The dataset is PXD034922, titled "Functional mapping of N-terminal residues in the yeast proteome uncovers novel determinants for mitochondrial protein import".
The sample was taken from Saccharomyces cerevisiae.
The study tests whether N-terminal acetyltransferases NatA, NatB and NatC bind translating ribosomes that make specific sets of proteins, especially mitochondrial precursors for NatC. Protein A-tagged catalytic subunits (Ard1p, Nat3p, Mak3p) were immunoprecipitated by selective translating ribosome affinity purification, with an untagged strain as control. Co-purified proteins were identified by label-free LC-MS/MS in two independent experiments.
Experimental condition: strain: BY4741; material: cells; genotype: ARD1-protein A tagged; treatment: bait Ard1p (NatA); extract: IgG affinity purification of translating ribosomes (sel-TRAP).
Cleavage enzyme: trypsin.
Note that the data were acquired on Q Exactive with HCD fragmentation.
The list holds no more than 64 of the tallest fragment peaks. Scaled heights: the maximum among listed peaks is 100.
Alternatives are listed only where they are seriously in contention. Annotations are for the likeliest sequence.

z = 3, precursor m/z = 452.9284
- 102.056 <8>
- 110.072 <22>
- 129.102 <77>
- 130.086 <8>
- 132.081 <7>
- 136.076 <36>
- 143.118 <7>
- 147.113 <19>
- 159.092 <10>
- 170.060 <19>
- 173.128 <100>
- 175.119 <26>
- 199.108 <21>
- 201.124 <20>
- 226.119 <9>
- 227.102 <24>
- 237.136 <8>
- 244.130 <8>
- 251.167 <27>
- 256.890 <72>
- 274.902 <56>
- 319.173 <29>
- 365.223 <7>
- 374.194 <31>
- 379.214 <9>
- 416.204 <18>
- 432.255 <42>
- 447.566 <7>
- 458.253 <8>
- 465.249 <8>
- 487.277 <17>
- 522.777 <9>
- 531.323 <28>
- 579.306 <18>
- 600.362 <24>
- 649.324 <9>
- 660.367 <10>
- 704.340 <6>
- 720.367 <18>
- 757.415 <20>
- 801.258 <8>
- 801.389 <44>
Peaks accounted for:
175.119 y1+
319.173 y3+
432.255 y4+
531.323 y5+
660.367 y6+
757.415 y7+
379.214 y7++
237.136 b2+
374.194 b3+
487.277 b4+
600.362 b5+
102.056 imm(E)
110.072 imm(H)
Candidate: VHHLLPEVLGSR
Confidence: almost certain, 99%
Monoisotopic mass: 1355.7674 Da | Mass error: -2.9 ppm | Share of listed intensity explained: 29% | Neutral mass: 1355.763 Da | Stretches of unproven order: V1-H2, G10-S11